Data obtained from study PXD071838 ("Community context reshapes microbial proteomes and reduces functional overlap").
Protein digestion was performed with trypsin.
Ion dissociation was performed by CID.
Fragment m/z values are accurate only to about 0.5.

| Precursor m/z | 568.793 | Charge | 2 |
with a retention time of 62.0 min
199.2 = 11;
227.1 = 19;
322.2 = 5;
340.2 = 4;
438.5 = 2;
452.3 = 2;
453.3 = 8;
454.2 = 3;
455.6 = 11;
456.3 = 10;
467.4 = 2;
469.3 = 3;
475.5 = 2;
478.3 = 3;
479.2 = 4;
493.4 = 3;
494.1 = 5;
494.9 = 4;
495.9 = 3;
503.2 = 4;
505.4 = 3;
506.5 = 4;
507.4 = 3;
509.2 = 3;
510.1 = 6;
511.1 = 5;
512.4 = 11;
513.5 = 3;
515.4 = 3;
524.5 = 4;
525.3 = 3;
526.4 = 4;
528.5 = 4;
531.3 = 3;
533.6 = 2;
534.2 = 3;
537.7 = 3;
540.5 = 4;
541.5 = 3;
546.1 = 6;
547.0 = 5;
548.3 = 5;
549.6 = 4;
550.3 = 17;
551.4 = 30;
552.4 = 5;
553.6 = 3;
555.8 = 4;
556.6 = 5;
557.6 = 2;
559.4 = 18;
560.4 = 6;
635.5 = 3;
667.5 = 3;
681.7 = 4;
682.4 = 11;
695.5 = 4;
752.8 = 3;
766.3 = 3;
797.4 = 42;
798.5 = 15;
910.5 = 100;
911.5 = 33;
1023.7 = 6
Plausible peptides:
  ILIDNDMFR [almost certain, 99%]
Modified residues: none
Formula: C50H81N13O15S
Calculated mass: 1135.5696 Da
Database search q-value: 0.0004
Measured neutral mass: 1135.571 Da
What each peak is: y3 453.3 | y5 682.4 | y6 797.4 | y7 910.5 | y8^2+ 512.4 | b2 227.1 | y4-H2O 550.3 | b5-H2O 551.4 | b6-NH3 667.5 | a2 199.2 | b4 or y7^2+ 455.6 | y3 M+1 454.2 | y7 M+1 911.5